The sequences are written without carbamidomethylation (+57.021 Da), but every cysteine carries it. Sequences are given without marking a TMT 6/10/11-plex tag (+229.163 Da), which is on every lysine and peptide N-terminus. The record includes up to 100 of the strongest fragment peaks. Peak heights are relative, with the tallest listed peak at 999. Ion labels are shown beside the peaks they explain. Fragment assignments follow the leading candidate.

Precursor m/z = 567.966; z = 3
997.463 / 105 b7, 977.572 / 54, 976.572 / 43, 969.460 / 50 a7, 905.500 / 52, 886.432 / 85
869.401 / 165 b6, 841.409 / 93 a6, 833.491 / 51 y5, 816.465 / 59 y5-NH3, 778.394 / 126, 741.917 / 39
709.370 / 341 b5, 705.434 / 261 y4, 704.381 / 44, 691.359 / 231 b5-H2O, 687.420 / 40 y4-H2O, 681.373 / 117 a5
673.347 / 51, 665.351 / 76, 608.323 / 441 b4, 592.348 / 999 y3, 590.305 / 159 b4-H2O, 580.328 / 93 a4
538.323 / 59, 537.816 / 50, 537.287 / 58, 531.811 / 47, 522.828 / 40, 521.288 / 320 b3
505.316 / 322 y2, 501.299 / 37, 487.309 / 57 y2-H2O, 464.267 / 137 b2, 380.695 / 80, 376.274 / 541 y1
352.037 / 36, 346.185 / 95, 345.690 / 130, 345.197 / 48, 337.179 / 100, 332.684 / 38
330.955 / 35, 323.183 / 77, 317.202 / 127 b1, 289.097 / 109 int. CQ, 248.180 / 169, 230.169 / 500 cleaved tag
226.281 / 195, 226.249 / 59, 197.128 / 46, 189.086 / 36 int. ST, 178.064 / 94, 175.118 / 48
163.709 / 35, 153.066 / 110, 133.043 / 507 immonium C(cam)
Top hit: SFGSTCQLSEK (prob. 99%)
Modifications: only the fixed ones | Elemental formula: C67[13C]8H122N16[15N]2O24S | Calculated mass: 1700.8809 Da | Intensity explained: 72% | Bond coverage: 10 of 10 | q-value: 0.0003 | Protein's organism: Homo sapiens | Neutral mass: 1700.876 Da

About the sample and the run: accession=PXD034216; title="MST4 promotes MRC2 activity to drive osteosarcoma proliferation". Derived from Homo sapiens. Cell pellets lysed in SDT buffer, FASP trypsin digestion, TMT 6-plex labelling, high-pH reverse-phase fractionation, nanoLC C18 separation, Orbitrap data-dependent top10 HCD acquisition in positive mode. Experimental condition: strain: SaOS-2; material: osteosarcoma cells; tmt mix: MST4 overexpression and empty vector control, three replicates each. For digestion, trypsin was used. Instrument = Orbitrap Fusion; fragmentation = HCD.